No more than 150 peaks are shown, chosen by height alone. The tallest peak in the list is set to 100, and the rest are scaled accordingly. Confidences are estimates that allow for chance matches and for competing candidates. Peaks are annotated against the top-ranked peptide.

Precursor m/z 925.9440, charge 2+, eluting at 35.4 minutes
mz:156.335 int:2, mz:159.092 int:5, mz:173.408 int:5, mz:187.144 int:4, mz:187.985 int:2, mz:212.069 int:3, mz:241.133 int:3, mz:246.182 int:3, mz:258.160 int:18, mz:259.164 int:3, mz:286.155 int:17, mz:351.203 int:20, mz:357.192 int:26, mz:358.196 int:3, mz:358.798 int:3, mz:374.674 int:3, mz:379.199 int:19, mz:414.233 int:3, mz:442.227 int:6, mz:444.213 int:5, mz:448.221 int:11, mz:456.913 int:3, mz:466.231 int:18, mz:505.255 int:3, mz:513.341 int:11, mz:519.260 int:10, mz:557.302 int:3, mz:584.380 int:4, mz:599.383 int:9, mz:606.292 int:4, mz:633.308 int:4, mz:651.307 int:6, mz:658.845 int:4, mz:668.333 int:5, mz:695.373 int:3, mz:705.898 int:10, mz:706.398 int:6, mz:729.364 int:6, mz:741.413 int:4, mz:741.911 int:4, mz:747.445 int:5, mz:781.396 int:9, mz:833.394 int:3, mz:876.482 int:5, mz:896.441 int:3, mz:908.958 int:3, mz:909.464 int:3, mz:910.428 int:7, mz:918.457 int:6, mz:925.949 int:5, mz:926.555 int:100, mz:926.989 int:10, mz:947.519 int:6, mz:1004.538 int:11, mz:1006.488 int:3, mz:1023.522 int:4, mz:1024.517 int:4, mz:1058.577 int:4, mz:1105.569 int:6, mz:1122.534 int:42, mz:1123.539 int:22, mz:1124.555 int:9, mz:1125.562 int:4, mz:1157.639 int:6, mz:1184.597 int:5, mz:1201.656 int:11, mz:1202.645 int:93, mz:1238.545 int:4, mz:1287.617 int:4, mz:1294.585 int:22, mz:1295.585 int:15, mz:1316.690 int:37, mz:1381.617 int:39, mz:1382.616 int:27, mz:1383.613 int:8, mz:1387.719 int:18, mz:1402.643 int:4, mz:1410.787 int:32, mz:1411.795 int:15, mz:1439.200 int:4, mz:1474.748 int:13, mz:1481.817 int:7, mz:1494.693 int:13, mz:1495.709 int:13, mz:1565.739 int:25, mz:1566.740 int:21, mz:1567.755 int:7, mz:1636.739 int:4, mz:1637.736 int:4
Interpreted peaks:
m/z 505.255: y5
m/z 668.333: y6
m/z 781.396: y7
m/z 896.441: y8
m/z 1122.534: y10
m/z 1294.585: y12
m/z 1381.617: y13
m/z 1494.693: y14
m/z 1565.739: y15
m/z 286.155: b2
m/z 357.192: b3
m/z 557.302: b5
m/z 729.364: b7
m/z 651.307: y6-NH3
m/z 258.160: a2
m/z 925.949: prec++
m/z 159.092: immonium W
m/z 259.164: a2 M+1
m/z 358.196: b3 M+1
m/z 1123.539: y10 M+1
m/z 1295.585: y12 M+1
m/z 1382.616: y13 M+1
m/z 1383.613: y13 M+2
m/z 1566.740: y15 M+1
m/z 1567.755: y15 M+2
Candidate: WVALSGDPEDIYATDAK
Assignment confidence: 99%
Runners-up: nothing close
PTMs: none
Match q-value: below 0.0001
Species: Ferrimicrobium acidiphilum
Observed mass: 1849.873 Da
Residues whose order the peaks leave open: W1-V2, G6-D7, P8-E9, A13-K17

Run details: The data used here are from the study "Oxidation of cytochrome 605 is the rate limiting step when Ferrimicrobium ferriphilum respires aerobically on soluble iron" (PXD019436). The sample comes from Ferrimicrobium acidiphilum DSM 19497. Sample details: strain: DSM 19497; material: cells. The proteins underwent trypsin digestion. Spectra from Orbitrap Fusion, fragmentation method HCD.